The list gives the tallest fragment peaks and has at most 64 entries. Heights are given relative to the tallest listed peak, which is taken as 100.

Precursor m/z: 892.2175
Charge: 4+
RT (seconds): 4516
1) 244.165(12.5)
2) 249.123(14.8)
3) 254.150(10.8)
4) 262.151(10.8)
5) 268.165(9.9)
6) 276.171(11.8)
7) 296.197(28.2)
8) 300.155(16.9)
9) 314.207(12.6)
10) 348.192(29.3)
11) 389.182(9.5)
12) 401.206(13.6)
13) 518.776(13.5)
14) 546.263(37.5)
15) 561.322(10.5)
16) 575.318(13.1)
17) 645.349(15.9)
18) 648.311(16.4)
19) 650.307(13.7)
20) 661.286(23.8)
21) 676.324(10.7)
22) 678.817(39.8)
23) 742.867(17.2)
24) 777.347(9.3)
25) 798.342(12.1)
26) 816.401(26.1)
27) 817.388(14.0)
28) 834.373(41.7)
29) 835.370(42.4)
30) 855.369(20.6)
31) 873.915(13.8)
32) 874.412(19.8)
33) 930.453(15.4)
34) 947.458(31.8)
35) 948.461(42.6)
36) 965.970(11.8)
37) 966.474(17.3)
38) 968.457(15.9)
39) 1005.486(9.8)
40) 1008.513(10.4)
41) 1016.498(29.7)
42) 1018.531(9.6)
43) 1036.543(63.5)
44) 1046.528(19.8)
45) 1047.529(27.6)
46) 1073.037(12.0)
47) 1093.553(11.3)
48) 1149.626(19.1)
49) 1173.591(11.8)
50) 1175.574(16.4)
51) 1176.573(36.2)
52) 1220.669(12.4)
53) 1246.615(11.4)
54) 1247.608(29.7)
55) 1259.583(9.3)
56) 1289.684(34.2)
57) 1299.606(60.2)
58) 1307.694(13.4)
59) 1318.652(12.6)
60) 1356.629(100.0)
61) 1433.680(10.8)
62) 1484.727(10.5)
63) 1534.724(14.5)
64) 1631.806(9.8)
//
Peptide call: ITVLVGHDSNIASLLTALDFK[+58.0055]PYQLHDQNER
Match probability: 40%
Interpreted peaks:
296.20,b3-H2O
300.16,internal ALD
314.21,b3
389.18,internal PYQ
401.21,internal TALD
518.78,b10^2+
546.26,y4
575.32,b11^2+
645.35,b13-H2O^2+
650.31,y10^2+
661.29,y5
798.34,y6
874.41,y13^2+
966.47,y15^2+
1018.53,b10-H2O
1036.54,b10
1149.63,b11
1173.59,y19^2+
1220.67,b12
1289.68,b13-H2O
1299.61,y10
1307.69,b13

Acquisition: Sample species: Escherichia coli. Proteins were proteolysed with trypsin. Spectra were recorded on Q Exactive using HCD fragmentation.